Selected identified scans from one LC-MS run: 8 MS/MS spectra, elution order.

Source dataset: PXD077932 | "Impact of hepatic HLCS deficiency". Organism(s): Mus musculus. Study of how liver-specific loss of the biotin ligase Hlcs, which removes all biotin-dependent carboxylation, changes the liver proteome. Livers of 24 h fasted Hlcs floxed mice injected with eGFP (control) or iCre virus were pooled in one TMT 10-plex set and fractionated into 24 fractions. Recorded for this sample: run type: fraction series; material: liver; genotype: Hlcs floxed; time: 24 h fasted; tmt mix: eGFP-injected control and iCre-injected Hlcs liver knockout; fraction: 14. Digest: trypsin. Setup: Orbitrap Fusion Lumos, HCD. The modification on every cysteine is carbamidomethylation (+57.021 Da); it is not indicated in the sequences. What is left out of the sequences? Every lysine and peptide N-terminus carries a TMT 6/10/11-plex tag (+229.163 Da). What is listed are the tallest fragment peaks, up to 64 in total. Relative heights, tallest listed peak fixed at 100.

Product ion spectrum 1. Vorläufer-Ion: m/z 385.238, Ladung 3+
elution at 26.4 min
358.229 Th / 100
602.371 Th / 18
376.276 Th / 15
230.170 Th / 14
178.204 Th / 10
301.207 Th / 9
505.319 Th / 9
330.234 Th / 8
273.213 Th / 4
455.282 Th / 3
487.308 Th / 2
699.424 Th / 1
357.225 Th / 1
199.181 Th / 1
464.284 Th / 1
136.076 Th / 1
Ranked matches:
1) AGPPPEK - near certain
Chemical formula: C47[13C]8H90N10[15N]2O14 | Theoretical neutral mass: 1152.6909 Da | Intensity explained: 92% | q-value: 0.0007 | Order not fixed by the main ion series: none
Annotated peaks: y1 376.276, y2 505.319, y3 602.371, y4 699.424, b1 301.207, b2 358.229, b3 455.282, y2-18 487.308, a1 273.213, a2 330.234, cleaved tag 230.170

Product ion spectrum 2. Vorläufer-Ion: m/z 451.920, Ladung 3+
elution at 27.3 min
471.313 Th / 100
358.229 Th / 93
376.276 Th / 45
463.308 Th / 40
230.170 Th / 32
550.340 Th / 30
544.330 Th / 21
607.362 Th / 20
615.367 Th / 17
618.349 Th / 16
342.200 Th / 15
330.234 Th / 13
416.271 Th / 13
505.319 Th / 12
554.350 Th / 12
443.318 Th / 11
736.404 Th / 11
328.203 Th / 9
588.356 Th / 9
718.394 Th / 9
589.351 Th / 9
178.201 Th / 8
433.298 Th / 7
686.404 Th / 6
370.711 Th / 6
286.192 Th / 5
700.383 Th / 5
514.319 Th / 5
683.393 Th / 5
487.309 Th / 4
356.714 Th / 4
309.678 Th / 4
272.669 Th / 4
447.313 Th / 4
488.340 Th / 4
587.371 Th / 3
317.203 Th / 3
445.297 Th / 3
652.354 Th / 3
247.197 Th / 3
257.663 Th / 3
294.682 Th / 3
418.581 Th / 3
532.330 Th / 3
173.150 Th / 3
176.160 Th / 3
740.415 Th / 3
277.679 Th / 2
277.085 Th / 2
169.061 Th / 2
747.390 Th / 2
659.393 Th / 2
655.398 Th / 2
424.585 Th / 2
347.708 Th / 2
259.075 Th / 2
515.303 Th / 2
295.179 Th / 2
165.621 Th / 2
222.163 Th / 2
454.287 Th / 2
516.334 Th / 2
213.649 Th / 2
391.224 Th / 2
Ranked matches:
1) QLM(ox)EGSSK - near certain
Chemical formula: C51[13C]8H102N12[15N]2O19S | Theoretical neutral mass: 1352.7375 Da | Intensity explained: 68% | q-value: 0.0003 | Order not fixed by the main ion series: none
Annotated peaks: y1 376.276, y2 463.308, y3 550.340, y4 607.362, y5 736.404, b1 358.229, b2 471.313, b3 618.349, b4 747.390, y2-18 445.297, y3-18 532.330, y4-18 589.351, y4-18(2+) 295.179, y5-18 718.394, b2-17 454.287, b3-64 554.350, b4-64 683.393, b5-64 740.415, a1 330.234, a2 443.318, int. M(ox)E-18 259.075, int. M(ox)E 277.085, cleaved tag 230.170

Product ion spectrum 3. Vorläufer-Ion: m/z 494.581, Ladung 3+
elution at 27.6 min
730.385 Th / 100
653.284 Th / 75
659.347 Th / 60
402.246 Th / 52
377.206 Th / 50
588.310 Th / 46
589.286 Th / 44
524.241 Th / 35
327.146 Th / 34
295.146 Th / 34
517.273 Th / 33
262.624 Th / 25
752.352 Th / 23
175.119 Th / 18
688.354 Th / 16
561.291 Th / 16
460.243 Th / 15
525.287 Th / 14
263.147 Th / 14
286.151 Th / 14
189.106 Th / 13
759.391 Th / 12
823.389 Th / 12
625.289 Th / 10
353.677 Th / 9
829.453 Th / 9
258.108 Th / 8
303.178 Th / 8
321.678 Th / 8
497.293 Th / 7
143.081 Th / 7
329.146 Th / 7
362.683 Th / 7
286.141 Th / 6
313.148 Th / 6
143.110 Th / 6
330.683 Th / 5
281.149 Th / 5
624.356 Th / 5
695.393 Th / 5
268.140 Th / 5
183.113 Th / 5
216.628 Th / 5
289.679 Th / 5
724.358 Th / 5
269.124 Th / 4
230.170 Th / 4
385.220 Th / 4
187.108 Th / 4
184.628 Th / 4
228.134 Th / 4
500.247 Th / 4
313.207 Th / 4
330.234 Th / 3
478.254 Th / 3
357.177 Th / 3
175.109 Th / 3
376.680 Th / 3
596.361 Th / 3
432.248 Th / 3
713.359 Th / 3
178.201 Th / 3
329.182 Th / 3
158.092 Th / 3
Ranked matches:
1) M(ox)M(ox)EVAAADVQR - near certain
Chemical formula: C57[13C]4H105N16[15N]O21S2 | Theoretical neutral mass: 1480.7217 Da | Intensity explained: 72% | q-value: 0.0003 | Order not fixed by the main ion series: none
Annotated peaks: y1 175.119, y2 303.178, y3 402.246, y4 517.273, y5 588.310, y6 659.347, y7 730.385, y8 829.453, b1 377.206, b2 524.241, b3 653.284, b4 752.352, b5 823.389, y1-17 158.092, y2-17 286.151, y3-17 385.220, y4-17 500.247, y7-17 713.359, b2-64 460.243, b3-64 589.286, b4-64 688.354, b5-64 759.391, a3 625.289, a4 724.358, int. AA 143.081, int. VQ 228.134, int. AAD 258.108, int. ADV 286.141, int. AAAD 329.146, int. AADV 357.177, cleaved tag 230.170

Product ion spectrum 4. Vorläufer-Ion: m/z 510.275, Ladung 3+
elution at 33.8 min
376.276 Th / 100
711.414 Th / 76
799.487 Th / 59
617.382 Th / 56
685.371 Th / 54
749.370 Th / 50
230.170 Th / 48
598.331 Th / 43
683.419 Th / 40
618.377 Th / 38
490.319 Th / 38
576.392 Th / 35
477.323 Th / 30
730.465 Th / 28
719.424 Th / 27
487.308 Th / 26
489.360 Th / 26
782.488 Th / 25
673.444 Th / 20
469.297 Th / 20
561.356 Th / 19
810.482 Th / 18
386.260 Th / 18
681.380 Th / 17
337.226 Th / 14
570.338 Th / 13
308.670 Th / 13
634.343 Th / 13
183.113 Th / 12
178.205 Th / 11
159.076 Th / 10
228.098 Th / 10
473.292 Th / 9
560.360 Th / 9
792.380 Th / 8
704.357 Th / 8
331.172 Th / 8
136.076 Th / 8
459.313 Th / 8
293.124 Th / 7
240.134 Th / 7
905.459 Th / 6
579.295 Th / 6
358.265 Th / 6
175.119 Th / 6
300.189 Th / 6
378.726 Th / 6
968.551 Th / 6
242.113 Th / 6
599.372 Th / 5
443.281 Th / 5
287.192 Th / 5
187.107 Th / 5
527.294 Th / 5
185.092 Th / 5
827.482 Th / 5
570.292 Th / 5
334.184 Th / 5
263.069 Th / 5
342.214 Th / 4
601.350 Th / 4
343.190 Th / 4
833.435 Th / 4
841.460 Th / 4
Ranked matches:
1) GVTM(ox)DVGM(ox)TK - near certain
Chemical formula: C58[13C]8H115N13[15N]2O21S2 | Theoretical neutral mass: 1527.8042 Da | Intensity explained: 39% | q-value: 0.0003 | Order not fixed by the main ion series: none
Annotated peaks: y1 376.276, y2 477.323, y4 681.380, b1 287.192, b2 386.260, b3 487.308, b4 634.343, b5 749.370, b7 905.459, y3-64 560.360, y4-64 617.382, b3-18 469.297, b5-64 685.371, b7-64 841.460, a2 358.265, a3 459.313, cleaved tag 230.170

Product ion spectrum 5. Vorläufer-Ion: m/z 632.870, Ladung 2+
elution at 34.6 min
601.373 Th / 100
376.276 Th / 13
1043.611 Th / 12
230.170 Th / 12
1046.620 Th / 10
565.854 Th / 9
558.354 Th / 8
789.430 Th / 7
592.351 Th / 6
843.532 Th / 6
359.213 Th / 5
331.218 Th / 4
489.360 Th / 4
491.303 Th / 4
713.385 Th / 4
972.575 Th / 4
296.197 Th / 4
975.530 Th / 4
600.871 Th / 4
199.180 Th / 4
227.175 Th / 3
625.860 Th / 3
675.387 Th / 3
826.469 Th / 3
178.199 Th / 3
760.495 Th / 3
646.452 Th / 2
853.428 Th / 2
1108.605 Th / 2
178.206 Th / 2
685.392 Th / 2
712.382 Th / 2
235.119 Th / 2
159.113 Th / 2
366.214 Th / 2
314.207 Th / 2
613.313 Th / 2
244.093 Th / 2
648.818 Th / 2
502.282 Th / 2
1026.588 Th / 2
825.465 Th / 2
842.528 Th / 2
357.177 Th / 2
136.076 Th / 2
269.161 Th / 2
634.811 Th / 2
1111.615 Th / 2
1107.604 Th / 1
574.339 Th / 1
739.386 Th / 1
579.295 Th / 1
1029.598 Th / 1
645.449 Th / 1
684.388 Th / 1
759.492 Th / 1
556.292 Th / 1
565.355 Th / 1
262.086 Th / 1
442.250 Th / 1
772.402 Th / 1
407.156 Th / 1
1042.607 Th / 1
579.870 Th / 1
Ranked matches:
1) EM(ox)NGVLK - very likely
Chemical formula: C49[13C]8H99N11[15N]2O16S | Theoretical neutral mass: 1263.7263 Da | Intensity explained: 18% | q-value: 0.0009 | Order not fixed by the main ion series: G4-V5
Annotated peaks: y1 376.276, y2 489.360, y4 645.449, y5 759.492, b1 359.213, y6-64 842.528, b2-64 442.250, b3-64 556.292, b4-64 613.313, b5-64 712.382, b6-64 825.465, a1 331.218, p-64(2+) 600.871, cleaved tag 230.170

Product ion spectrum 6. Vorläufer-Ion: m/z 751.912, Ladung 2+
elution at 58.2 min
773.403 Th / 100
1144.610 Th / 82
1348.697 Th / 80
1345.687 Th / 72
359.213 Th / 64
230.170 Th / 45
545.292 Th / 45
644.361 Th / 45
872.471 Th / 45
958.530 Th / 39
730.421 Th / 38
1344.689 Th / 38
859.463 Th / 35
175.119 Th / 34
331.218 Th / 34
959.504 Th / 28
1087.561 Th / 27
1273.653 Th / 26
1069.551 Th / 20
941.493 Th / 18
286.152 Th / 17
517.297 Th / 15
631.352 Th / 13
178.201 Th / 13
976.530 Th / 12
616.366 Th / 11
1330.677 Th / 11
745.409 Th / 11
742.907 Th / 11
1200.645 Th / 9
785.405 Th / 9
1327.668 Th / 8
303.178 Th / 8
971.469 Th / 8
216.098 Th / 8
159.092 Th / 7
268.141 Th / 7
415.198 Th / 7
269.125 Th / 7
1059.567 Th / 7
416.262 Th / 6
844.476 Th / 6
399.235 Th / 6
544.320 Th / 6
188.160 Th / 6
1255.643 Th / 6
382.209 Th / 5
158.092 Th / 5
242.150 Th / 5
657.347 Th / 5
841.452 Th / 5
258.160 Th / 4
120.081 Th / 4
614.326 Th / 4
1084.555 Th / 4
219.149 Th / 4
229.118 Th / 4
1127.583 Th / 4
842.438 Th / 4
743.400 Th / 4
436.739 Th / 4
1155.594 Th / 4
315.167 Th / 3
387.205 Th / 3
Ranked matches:
1) EWVEVSQLQR - near certain
Chemical formula: C64[13C]4H108N17[15N]O20 | Theoretical neutral mass: 1501.8092 Da | Intensity explained: 72% | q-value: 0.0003 | Order not fixed by the main ion series: none
Annotated peaks: y1 175.119, y2 303.178, y3 416.262, y4 544.320, y5 631.352, y6 730.421, y7 859.463, y8 958.530, y9 1144.610, b1 359.213, b2 545.292, b3 644.361, b4 773.403, b5 872.471, b6 959.504, b7 1087.561, b8 1200.645, y1-17 158.092, y2-17 286.152, y3-17 399.235, y5-17 614.326, y7-18 841.452, y7-17 842.438, y9-17 1127.583, b6-18 941.493, b7-18 1069.551, a1 331.218, a2 517.297, a3 616.366, a4 745.409, a5 844.476, a7 1059.567, p-18(2+) 742.907, p-17(2+) 743.400, int. SQ 216.098, int. VE 229.118, int. QL 242.150, int. VSQ 315.167, int. WVE 415.198, imm W 159.092, cleaved tag 230.170

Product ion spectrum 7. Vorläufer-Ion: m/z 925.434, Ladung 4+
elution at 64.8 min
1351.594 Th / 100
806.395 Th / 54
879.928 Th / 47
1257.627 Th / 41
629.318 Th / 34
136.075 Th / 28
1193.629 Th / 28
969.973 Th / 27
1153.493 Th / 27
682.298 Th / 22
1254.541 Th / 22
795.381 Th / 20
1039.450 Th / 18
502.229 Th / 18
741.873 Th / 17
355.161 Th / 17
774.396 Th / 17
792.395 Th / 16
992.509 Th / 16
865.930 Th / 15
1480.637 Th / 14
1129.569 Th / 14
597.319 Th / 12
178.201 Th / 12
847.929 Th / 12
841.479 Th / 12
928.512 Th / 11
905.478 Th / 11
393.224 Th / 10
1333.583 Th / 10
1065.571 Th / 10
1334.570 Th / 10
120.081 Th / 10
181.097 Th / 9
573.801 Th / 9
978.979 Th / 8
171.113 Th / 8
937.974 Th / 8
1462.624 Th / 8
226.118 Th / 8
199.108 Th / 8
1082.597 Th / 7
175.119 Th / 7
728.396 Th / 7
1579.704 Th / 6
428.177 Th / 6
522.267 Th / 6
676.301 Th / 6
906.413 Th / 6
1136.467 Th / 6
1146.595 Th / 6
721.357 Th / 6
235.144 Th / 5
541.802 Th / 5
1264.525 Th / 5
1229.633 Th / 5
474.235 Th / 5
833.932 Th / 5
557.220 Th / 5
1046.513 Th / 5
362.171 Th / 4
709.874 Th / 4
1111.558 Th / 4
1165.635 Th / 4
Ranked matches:
1) LCM(ox)AALSHQPQEFPTYVEPTNDEICEAFR - near certain
Chemical formula: C158[13C]4H245N40[15N]O52S3 | Theoretical neutral mass: 3697.7054 Da | Intensity explained: 85% | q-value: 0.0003 | Order not fixed by the main ion series: L1-A4, P10-Q11, P14-T15, D22-E23, A27-F28
Annotated peaks: y1 175.119, y3 393.224, y4 522.267, y5 682.298, y6 795.381, y8 1039.450, y9 1153.493, y10 1254.541, y11 1351.594, y11(2+) 676.301, y12 1480.637, y13 1579.704, b4 721.357, b5 792.395, b6 905.478, b7 992.509, b8 1129.569, b9 1257.627, b9(2+) 629.318, b11(2+) 741.873, b12(2+) 806.395, b13(2+) 879.928, b15(2+) 978.979, y7-18 906.413, y9-17 1136.467, y11-18 1333.583, y11-17 1334.570, y12-18 1462.624, b5-64 728.396, b6-64 841.479, b7-64 928.512, b8-64 1065.571, b8-18 1111.558, b9-64 1193.629, b15-18(2+) 969.973, a9 1229.633, int. PT-28 171.113, int. PT-18 181.097, int. PT 199.108, int. QP 226.118, int. PQE 355.161, int. PTY 362.171, int. PTND 428.177, int. PQEF 502.229, int. PTNDE 557.220, imm F 120.081, imm Y 136.075

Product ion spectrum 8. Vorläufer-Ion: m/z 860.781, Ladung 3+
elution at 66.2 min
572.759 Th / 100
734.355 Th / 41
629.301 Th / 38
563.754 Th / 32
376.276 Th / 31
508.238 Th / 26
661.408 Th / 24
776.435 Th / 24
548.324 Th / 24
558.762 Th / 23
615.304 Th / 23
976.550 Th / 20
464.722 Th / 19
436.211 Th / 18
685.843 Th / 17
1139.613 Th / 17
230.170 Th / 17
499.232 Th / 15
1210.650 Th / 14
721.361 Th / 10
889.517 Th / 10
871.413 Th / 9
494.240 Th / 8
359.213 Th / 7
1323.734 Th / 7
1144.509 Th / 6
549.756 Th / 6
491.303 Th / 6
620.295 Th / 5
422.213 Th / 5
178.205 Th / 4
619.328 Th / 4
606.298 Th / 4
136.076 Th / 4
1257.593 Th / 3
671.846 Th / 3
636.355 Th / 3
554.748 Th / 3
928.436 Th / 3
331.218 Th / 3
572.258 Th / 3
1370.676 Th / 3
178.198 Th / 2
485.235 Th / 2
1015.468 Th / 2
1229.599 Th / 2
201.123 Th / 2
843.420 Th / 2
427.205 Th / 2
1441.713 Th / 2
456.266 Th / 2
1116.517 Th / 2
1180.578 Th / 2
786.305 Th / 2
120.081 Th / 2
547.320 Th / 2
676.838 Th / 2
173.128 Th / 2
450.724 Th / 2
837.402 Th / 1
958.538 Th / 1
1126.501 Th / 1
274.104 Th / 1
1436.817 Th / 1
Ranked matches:
1) EPYDHGSEILAYSIDLGDK - near certain
Chemical formula: C110[13C]8H180N24[15N]2O38 | Theoretical neutral mass: 2579.3161 Da | Intensity explained: 86% | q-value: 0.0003 | Order not fixed by the main ion series: none
Annotated peaks: y1 376.276, y2 491.303, y3 548.324, y4 661.408, y5 776.435, y6 889.517, y7 976.550, y8 1139.613, y9 1210.650, y10 1323.734, y11 1436.817, b1 359.213, b2 456.266, b3 619.328, b4 734.355, b5 871.413, b5(2+) 436.211, b6 928.436, b6(2+) 464.722, b7 1015.468, b7(2+) 508.238, b8 1144.509, b8(2+) 572.759, b9 1257.593, b9(2+) 629.301, b10 1370.676, b10(2+) 685.843, b11 1441.713, b11(2+) 721.361, y7-18 958.538, b5-18(2+) 427.205, b7-18(2+) 499.232, b8-18 1126.501, b8-18(2+) 563.754, b9-18(2+) 620.295, b10-18(2+) 676.838, b13-18(2+) 837.402, a1 331.218, a5 843.420, a8 1116.517, a9 1229.599, int. SI-28 173.128, int. SI 201.123, int. GSE 274.104, imm Y 136.076, cleaved tag 230.170